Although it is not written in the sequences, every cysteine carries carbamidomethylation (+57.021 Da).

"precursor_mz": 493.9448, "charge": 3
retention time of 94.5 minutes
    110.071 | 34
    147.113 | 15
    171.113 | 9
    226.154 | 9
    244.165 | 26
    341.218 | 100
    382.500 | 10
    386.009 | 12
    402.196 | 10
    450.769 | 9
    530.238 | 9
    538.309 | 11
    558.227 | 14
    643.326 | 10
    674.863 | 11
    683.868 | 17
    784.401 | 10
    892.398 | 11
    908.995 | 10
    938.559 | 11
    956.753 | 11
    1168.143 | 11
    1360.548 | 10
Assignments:
| m/z | ion |
|---|---|
| 147.113 | y(1)+ |
| 244.165 | y(2)+ |
| 341.218 | y(3)+ |
| 938.559 | y(8)+ |
| 538.309 | y(9)++ |
| 683.868 | y(12)++ |
| 171.113 | b(2)+ |
| 784.401 | b(7)+ |
| 226.154 | y(2)-H2O+ |
| 674.863 | y(12)-H2O++ |
| 110.071 | imm H |
Best hit: LGSFHELLLEPPK (confidence 0.99)
Monoisotopic mass: 1478.8133 Da; Explained intensity: 67%; Taxon: Homo sapiens; Residues whose order the peaks leave open: S3-F4, E6-L7, L8-E10

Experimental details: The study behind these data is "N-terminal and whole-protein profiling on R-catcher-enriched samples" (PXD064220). Source species: Homo sapiens. Sample conditions: material: cell line lysate, R-catcher-enriched proteins; treatment: R-catcher pull-down (N-terminal arginylation binder); extract: whole-protein tryptic digest, high-pH RPLC fractionated; fraction: high-pH fraction 05. The protease here was trypsin. Note that the data were acquired on Q Exactive with HCD fragmentation.